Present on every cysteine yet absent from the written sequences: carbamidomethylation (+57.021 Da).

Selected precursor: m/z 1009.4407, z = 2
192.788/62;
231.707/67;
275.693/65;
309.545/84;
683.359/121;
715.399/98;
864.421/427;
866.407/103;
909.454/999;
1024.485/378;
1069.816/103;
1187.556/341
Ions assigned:
683.359: y7
909.454: y9
1024.485: y10
1187.556: y11
Peptide: VTEDGDDVYDPESGGHIGR (60%)

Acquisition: Sample details: organism: Bdellovibrio bacteriovorus; material: cells; extract: whole cell extract; method: Q Exactive, HCD, 120 min gradient. Enzyme used for proteolysis: trypsin. How were the ions fragmented? By HCD.